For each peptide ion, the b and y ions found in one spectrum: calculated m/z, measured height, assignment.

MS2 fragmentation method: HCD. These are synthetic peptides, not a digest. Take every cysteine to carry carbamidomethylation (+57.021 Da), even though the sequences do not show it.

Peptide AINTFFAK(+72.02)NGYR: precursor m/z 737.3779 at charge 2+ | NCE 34
175.119 999 y1
185.128 413 b2
299.171 152 b3
338.182 246 y2
395.204 162 y3
400.219 113 b4
509.247 350 y4
709.363 225 y5
780.400 687 y6
927.468 824 y7
1074.537 549 y8

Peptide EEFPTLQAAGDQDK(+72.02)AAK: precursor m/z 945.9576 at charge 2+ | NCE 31
147.113 304 y1
218.150 195 y2
259.092 857 b2
289.187 242 y3
406.161 111 b3
452.722 8 y8++
488.241 23 y9++
489.303 269 y4
503.214 18 b4
587.789 12 y11++
604.261 48 b5
604.330 102 y5
644.331 24 y12++
694.854 11 y13++
717.345 51 b6
732.389 230 y6
743.381 594 y14++
816.915 121 y15++
837.386 33 b15++
847.416 124 y7
881.436 4 y16++
904.437 669 y8
916.441 50 b8
975.474 602 y9
987.478 9 b9
1044.500 41 b10
1046.511 999 y10
1159.527 57 b11
1174.570 398 y11
1287.654 205 y12
1388.702 206 y13
1485.754 243 y14
1632.823 10 y15

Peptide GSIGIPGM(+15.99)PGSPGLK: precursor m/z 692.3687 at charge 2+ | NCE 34
145.061 132 b2
147.113 782 y1
258.145 280 b3
260.197 292 y2
315.166 85 b4
328.192 313 y7++
414.271 999 y4
428.250 101 b5
1124.541 350 b13
1237.625 219 b14

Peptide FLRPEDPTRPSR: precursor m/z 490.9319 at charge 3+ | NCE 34
175.119 68 y1
180.106 5 y3++
258.156 6 y4++
261.160 17 b2
262.151 7 y2
308.680 9 y5++
357.206 999 y6++
359.204 71 y3
379.695 5 b6++
414.720 17 y7++
417.261 54 b3
428.222 2 b7++
514.314 3 b4
515.305 2 y4
527.767 62 y9++
556.796 4 b9++
643.356 36 b5
648.838 3 b11++
713.405 5 y6
758.383 460 b6
956.484 3 b8
957.475 1 y8

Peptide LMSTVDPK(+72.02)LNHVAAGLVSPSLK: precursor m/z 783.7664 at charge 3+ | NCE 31
147.113 151 y1
245.132 476 b2
260.197 96 y2
332.164 70 b3
347.229 24 y3
444.282 318 y4
531.314 290 y5
532.280 10 b5
630.382 75 y6
646.870 36 y13++
739.887 26 b13++
743.466 10 y7
744.360 41 b7
775.406 68 b14++
800.488 51 y8
851.996 999 y16++
871.525 100 y9
909.510 451 y17++
909.993 281 b17++
942.562 249 y10
944.476 44 b8
959.044 113 y18++
1041.630 130 y11
1053.084 334 y20++
1118.604 97 y21++
1178.689 92 y12
1292.732 60 y13
1308.662 9 b11
1405.816 41 y14
1605.932 8 y15
1702.985 18 y16
1818.978 24 b17

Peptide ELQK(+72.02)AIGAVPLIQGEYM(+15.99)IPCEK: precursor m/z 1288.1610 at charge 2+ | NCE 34
147.113 242 y1
243.134 309 b2
276.155 143 y2
371.193 454 b3
571.309 688 b4
642.346 999 b5
755.430 407 b6
812.451 303 b7
883.488 405 b8

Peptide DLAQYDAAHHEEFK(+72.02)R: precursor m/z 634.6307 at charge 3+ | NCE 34
175.119 498 y1
229.118 999 b2
300.155 207 b3
459.227 295 y6++
522.303 144 y3
527.757 487 y7++
563.275 155 y8++
598.794 460 y9++
651.346 216 y4
656.307 483 y10++
737.839 999 y11++
780.389 499 y5
801.868 220 y12++
837.387 949 y13++
917.448 959 y6
1054.506 457 y7
1125.544 214 y8
1196.581 130 y9
1311.608 103 y10
1474.671 96 y11

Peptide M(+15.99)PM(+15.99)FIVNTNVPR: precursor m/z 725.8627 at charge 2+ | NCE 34
175.119 311 y1
272.172 266 y2
371.240 43 y3
485.283 70 y4
586.331 128 y5
700.374 440 y6
799.442 999 y7
912.526 494 y8
1059.595 270 y9

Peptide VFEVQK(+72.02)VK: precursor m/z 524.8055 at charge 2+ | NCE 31
147.113 192 y1
246.181 67 y2
247.144 388 b2
287.682 6 y4++
337.216 20 y5++
376.187 179 b3
402.219 25 b6++
446.297 195 y3
475.271 103 y7++
574.356 218 y4
673.424 482 y5
802.467 999 y6
949.535 308 y7

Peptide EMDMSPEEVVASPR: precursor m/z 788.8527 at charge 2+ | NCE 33
175.119 172 y1
261.090 33 b2
272.172 64 y2
359.204 89 y3
376.117 209 b3
430.241 84 y4
492.261 70 y9++
529.309 178 y5
628.378 124 y6
757.420 123 y7
886.463 49 y8
983.516 999 y9
1070.548 442 y10
1201.588 101 y11
1316.615 134 y12

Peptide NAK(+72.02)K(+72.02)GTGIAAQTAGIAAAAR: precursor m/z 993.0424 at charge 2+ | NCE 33
175.119 110 y1
186.087 37 b2
246.156 60 y2
317.193 88 y3
386.203 770 b3
388.230 98 y4
459.267 219 y5
572.352 34 y6
586.320 82 b4
629.373 167 y7
643.341 43 b5
700.410 110 y8
707.370 34 b14++
744.389 32 b6
800.444 29 y17++
801.458 191 y9
914.494 33 b8
929.516 223 y10
1000.553 399 y11
1071.591 875 y12
1184.675 156 y13
1241.696 484 y14
1342.744 265 y15
1399.765 999 y16
1599.881 460 y17

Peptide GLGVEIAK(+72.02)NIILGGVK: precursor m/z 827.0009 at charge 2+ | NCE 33
147.113 134 y1
171.113 209 b2
228.134 589 b3
246.181 33 y2
303.203 73 y3
327.203 160 b4
360.224 446 y4
456.245 164 b5
473.308 447 y5
507.321 14 y9++
542.840 12 y10++
569.329 47 b6
586.392 357 y6
599.382 12 y11++
640.366 44 b7
647.392 12 b12++
663.903 6 y12++
699.476 141 y7
813.519 461 y8
840.483 26 b8
954.525 17 b9
1013.635 497 y9
1067.609 34 b10
1084.672 999 y10
1180.694 27 b11
1197.757 510 y11
1293.778 13 b12
1326.799 577 y12
1482.889 67 y14